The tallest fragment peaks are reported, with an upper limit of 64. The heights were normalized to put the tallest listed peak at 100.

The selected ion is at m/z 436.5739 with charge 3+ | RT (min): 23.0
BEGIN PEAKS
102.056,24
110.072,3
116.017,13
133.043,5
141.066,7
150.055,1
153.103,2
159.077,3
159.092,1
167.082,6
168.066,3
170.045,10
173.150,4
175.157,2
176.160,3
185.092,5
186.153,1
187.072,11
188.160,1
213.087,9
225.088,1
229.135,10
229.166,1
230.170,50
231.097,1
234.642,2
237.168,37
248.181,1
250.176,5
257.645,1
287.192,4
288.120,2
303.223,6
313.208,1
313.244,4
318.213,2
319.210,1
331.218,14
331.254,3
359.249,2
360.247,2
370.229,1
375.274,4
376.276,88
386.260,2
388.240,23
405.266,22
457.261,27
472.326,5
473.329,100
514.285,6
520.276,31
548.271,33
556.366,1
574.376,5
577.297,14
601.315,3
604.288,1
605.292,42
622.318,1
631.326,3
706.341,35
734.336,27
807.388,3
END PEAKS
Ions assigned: 102.056 is immonium E, 133.043 is immonium C(cam), 159.077 is internal GE-CO, 187.072 is internal GE, 213.087 is internal ET-H2O, 230.170 is cleaved tag, 231.097 is internal ET, 237.168 is y2++, 288.120 is internal GET, 303.223 is a1, 331.218 is b1, 359.249 is y1-NH3, 360.247 is a2, 370.229 is b2-H2O, 376.276 is y1, 388.240 is b2, 473.329 is y2, 520.276 is a3, 548.271 is b3, 556.366 is y3-H2O, 574.376 is y3, 577.297 is a4, 605.292 is b4, 706.341 is a5, 734.336 is b5
Peptide: [TMT6plex]-TGC[Carbamidomethyl]GETPK[TMT6plex] - 0.99
Modified residues: a TMT 6/10/11-plex tag on the N-terminus, carbamidomethylation on C3 and a TMT 6/10/11-plex tag on K8
Elemental formula: C49[13C]8H96N12[15N]2O18S
Calculated mass: 1306.6957 Da
Mass error: +3.2 ppm
Bond coverage: 7 of 7
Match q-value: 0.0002
Protein match: Sarcalumenin (Srl, Q7TQ48)
Position in protein: 459-466
Protein's organism: Mus musculus
Residues whose order the peaks leave open: none

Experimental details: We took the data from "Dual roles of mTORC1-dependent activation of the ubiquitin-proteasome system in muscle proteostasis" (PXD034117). The analysed material came from Mus musculus. Conditions of this sample: material: skeletal muscle. The proteins had been digested by trypsin. Run on Q Exactive HF.